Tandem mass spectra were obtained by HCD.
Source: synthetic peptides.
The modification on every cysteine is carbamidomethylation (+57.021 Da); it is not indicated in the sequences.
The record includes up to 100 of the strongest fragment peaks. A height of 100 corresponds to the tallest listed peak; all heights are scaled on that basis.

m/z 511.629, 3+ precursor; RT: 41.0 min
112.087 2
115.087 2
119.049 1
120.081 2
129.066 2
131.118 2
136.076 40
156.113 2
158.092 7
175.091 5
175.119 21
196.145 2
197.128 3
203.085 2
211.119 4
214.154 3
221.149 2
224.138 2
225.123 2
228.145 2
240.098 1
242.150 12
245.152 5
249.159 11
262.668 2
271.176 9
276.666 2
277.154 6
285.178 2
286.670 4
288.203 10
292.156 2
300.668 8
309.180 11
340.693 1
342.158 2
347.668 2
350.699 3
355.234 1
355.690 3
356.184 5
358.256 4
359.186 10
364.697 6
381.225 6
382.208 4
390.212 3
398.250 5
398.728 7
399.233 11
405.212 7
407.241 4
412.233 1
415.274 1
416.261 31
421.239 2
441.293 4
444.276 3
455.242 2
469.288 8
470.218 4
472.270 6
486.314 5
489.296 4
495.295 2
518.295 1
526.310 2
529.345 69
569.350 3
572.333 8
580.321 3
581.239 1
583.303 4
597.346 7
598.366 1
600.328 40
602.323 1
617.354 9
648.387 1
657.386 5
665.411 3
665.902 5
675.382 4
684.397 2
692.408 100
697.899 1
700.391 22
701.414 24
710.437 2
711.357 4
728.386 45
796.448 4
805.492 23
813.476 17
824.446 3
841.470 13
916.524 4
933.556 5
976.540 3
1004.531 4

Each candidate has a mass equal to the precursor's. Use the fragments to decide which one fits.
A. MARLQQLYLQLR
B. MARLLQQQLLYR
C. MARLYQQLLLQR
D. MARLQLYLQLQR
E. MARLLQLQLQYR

The answer is A.

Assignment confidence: 0.99
Interpreted peaks:
  112.087 imm(R-NH3)
  136.076 imm(Y)
  158.092 y1-NH3
  175.091 a2
  175.119 y1
  203.085 b2
  214.154 internal LQ-CO
  228.145 internal AR
  242.150 internal LQ
  249.159 internal LY-CO
  271.176 y2-NH3
  277.154 internal LY
  288.203 y2
  292.156 b5-NH3²⁺
  300.668 b5²⁺
  342.158 b3-NH3
  355.234 internal LQL
  355.690 b6-H2O²⁺
  356.184 b6-NH3²⁺
  359.186 b3
  364.697 b6²⁺
  398.250 y3-H2O
  399.233 y3-NH3
  405.212 internal QLY
  412.233 b7-H2O²⁺
  416.261 y3
  421.239 b7²⁺
  444.276 a4
  455.242 b4-NH3
  469.288 internal ARLQ
  472.270 b4
  518.295 internal QLYL
  526.310 internal RLQQ
  529.345 y4
  572.333 a5
  583.303 b5-NH3
  600.328 b5
  657.386 y10-NH3²⁺
  665.902 y10²⁺
  675.382 y5-NH3
  692.408 y5
  700.391 a6
  701.414 y11²⁺
  711.357 b6-NH3
  728.386 b6
  805.492 y6
  813.476 a7
  824.446 b7-NH3
  841.470 b7
  916.524 y7-NH3
  933.556 y7
  976.540 a8
  1004.531 b8